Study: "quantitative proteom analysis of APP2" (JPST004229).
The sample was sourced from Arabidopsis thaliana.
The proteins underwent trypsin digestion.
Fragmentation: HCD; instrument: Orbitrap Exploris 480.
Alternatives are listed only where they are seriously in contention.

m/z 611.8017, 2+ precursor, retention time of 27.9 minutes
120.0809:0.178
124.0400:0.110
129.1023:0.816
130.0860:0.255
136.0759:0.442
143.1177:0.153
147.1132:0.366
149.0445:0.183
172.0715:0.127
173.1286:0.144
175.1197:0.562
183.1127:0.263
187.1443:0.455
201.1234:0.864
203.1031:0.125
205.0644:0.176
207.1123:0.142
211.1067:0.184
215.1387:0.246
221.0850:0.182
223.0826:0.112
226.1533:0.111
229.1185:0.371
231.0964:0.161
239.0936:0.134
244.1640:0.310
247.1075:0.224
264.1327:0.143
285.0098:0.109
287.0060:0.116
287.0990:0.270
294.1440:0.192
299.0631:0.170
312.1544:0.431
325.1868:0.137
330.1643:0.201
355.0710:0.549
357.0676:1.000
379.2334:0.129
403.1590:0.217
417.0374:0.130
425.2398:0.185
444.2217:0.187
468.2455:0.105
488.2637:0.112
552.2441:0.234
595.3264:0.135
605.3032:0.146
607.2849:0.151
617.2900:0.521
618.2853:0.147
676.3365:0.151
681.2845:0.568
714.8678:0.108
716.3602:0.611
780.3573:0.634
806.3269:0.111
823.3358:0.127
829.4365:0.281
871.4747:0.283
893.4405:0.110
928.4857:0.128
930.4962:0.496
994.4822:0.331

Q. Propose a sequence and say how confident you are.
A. EVTLVETEM[+15.9949]R (very strong)

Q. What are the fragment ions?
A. 175.1197: y1, 201.1234: a2, 211.1067: b2-H2O, 229.1185: b2, 312.1544: b3-H2O, 330.1643: b3, 425.2398: b4-H2O, 552.2441: y4, 617.2900: y5-CH4SO, 681.2845: y5, 716.3602: y6-CH4SO, 780.3573: y6, 829.4365: y7-CH4SO, 893.4405: y7, 994.4822: y8

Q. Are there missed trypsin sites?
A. Missed sites: 0.